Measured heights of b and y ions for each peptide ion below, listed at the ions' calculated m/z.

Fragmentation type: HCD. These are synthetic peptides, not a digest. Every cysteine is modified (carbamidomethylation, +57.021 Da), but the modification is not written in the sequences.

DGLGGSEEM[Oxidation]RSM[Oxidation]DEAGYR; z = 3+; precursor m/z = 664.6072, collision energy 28
	173.056	0.04 <b(2)+>
	175.119	0.01 <y(1)+>
	286.140	0.07 <b(3)+>
	343.161	0.03 <b(4)+>
	466.241	0.03 <y(4)+>
	550.743	0.02 <y(9)++>
	595.283	0.05 <y(5)+>
	624.261	0.05 <y(10)++>
	688.782	0.08 <y(11)++>
	710.310	0.01 <y(6)+>
	753.303	0.08 <y(12)++>
	796.819	0.12 <y(13)++>
	825.330	0.25 <y(14)++>
	853.841	1.00 <y(15)++>
	910.383	0.03 <y(16)++>
	944.378	0.02 <y(8)+>

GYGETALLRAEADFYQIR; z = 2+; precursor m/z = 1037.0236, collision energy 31
	175.119	0.36 <y(1)+>
	221.092	0.04 <b(2)+>
	278.114	0.05 <b(3)+>
	288.203	0.05 <y(2)+>
	407.156	0.03 <b(4)+>
	416.262	0.04 <y(3)+>
	508.204	0.02 <b(5)+>
	579.241	0.04 <b(6)+>
	579.325	0.05 <y(4)+>
	634.823	0.03 <y(10)++>
	674.331	0.07 <b(13)++>
	691.365	0.03 <y(11)++>
	692.325	0.05 <b(7)+>
	726.393	1.00 <y(5)+>
	783.425	0.05 <y(13)++>
	805.409	0.02 <b(8)+>
	829.396	0.01 <b(15)++>
	833.949	0.30 <y(14)++>
	841.420	0.06 <y(6)+>
	893.426	0.03 <b(16)++>
	898.471	0.01 <y(15)++>
	912.457	0.18 <y(7)+>
	926.981	0.03 <y(16)++>
	961.510	0.09 <b(9)+>
	1008.513	0.02 <y(17)++>
	1032.547	0.03 <b(10)+>
	1041.500	0.09 <y(8)+>
	1112.537	0.21 <y(9)+>
	1161.590	0.12 <b(11)+>
	1232.627	0.03 <b(12)+>
	1347.654	0.67 <b(13)+>
	1494.722	0.07 <b(14)+>
	1657.786	0.07 <b(15)+>
	1785.844	0.06 <b(16)+>
	1898.928	0.04 <b(17)+>

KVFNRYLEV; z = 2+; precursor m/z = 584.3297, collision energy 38
	118.086	0.04 <y(1)+>
	228.171	0.05 <b(2)+>
	323.195	0.01 <b(5)++>
	404.727	0.02 <b(6)++>
	461.269	0.01 <b(7)++>
	489.282	0.01 <b(4)+>
	525.790	0.01 <b(8)++>
	645.383	0.04 <b(5)+>
	679.377	0.05 <y(5)+>
	793.420	0.16 <y(6)+>
	808.446	0.03 <b(6)+>
	921.531	0.03 <b(7)+>
	940.489	1.00 <y(7)+>
	1039.557	0.46 <y(8)+>
	1050.573	0.05 <b(8)+>

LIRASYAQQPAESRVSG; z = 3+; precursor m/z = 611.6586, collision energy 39
	163.071	0.03 <y(2)+>
	227.175	0.02 <b(2)+>
	352.708	0.01 <b(6)++>
	383.277	0.07 <b(3)+>
	388.227	0.02 <b(7)++>
	401.706	0.09 <y(8)++>
	418.241	0.03 <y(4)+>
	452.256	0.01 <b(8)++>
	454.314	0.02 <b(4)+>
	505.273	0.33 <y(5)+>
	516.285	0.01 <b(9)++>
	541.346	0.10 <b(5)+>
	634.315	0.19 <y(6)+>
	704.409	0.37 <b(6)+>
	705.353	0.28 <y(7)+>
	775.446	0.37 <b(7)+>
	802.405	1.00 <y(8)+>
	903.505	0.24 <b(8)+>
	930.464	0.05 <y(9)+>
	1031.563	0.07 <b(9)+>

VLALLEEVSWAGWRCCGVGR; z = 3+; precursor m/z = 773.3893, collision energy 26
	175.119	0.04 <y(1)+>
	213.160	0.42 <b(2)+>
	284.197	0.44 <b(3)+>
	397.281	0.24 <b(4)+>
	510.365	0.08 <b(5)+>
	525.740	0.01 <y(8)++>
	554.250	0.10 <y(9)++>
	589.769	0.07 <y(10)++>
	639.408	0.05 <b(6)+>
	682.809	0.11 <y(11)++>
	726.325	0.29 <y(12)++>
	768.450	0.04 <b(7)+>
	775.859	0.24 <y(13)++>
	840.380	0.32 <y(14)++>
	904.901	1.00 <y(15)++>
	954.551	0.01 <b(9)+>
	961.443	0.94 <y(16)++>
	1017.985	0.42 <y(17)++>
	1053.504	0.99 <y(18)++>
	1110.046	0.10 <y(19)++>

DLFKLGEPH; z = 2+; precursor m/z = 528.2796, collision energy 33
	156.077	0.35 <y(1)+>
	229.118	0.28 <b(2)+>
	253.130	1.00 <y(2)+>
	340.690	0.10 <y(6)++>
	376.187	0.08 <b(3)+>
	414.224	0.20 <y(7)++>
	439.194	0.32 <y(4)+>
	470.766	0.05 <y(8)++>
	552.278	0.52 <y(5)+>
	617.366	0.11 <b(5)+>
	674.387	0.05 <b(6)+>
	680.373	0.35 <y(6)+>
	803.430	0.14 <b(7)+>
	827.441	0.28 <y(7)+>

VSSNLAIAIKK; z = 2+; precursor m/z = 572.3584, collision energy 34
	147.113	0.33 <y(1)+>
	187.108	0.47 <b(2)+>
	275.208	0.51 <y(2)+>
	388.183	0.10 <b(4)+>
	388.292	0.23 <y(3)+>
	435.792	0.06 <y(8)++>
	459.329	0.54 <y(4)+>
	479.308	0.13 <y(9)++>
	501.267	0.07 <b(5)+>
	522.824	0.27 <y(10)++>
	572.304	0.26 <b(6)+>
	572.413	0.49 <y(5)+>
	643.450	1.00 <y(6)+>
	756.534	0.41 <y(7)+>
	870.577	0.31 <y(8)+>
	957.609	0.80 <y(9)+>
	1044.641	0.77 <y(10)+>

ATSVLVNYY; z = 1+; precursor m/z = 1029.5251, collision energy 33
	173.092	0.23 <b(2)+>
	182.081	0.06 <y(1)+>
	260.124	0.21 <b(3)+>
	345.145	0.50 <y(2)+>
	359.193	1.00 <b(4)+>
	459.187	0.06 <y(3)+>
	472.277	0.60 <b(5)+>
	571.345	0.12 <b(6)+>
	685.388	0.04 <b(7)+>
	848.451	0.08 <b(8)+>

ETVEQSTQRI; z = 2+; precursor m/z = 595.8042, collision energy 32
	132.102	0.01 <y(1)+>
	231.098	0.24 <b(2)+>
	288.203	0.16 <y(2)+>
	330.166	0.07 <b(3)+>
	366.704	0.02 <y(6)++>
	416.262	0.16 <y(3)+>
	431.225	0.02 <y(7)++>
	459.209	0.04 <b(4)+>
	480.759	0.01 <y(8)++>
	517.309	0.30 <y(4)+>
	604.341	1.00 <y(5)+>
	732.400	0.90 <y(6)+>
	861.442	0.95 <y(7)+>
	960.511	0.36 <y(8)+>
	1061.559	0.02 <y(9)+>

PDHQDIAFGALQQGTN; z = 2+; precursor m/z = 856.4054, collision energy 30
	133.061	0.50 <y(1)+>
	213.087	0.04 <b(2)+>
	234.108	0.29 <y(2)+>
	291.130	0.18 <y(3)+>
	350.146	0.16 <b(3)+>
	419.188	0.61 <y(4)+>
	478.204	0.22 <b(4)+>
	491.225	0.22 <b(9)++>
	526.743	0.32 <b(10)++>
	547.247	0.29 <y(5)+>
	583.285	0.10 <b(11)++>
	593.231	0.64 <b(5)+>
	647.315	0.14 <b(12)++>
	660.331	0.20 <y(6)+>
	706.315	0.83 <b(6)+>
	711.344	0.15 <b(13)++>
	731.368	0.08 <y(7)+>
	739.855	0.10 <b(14)++>
	777.353	0.88 <b(7)+>
	788.390	0.08 <y(8)+>
	790.379	0.07 <b(15)++>
	924.421	0.66 <b(8)+>
	935.458	0.12 <y(9)+>
	981.442	0.36 <b(9)+>
	1006.495	0.07 <y(10)+>
	1052.480	1.00 <b(10)+>
	1165.564	0.72 <b(11)+>
	1293.622	0.53 <b(12)+>
	1421.681	0.13 <b(13)+>
	1478.702	0.05 <b(14)+>

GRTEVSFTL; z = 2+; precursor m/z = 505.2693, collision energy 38
	132.102	0.93 <y(1)+>
	214.130	0.09 <b(2)+>
	233.150	0.66 <y(2)+>
	315.178	0.07 <b(3)+>
	444.220	0.64 <b(4)+>
	543.289	0.41 <b(5)+>
	630.321	1.00 <b(6)+>
	777.389	0.62 <b(7)+>
	878.437	0.11 <b(8)+>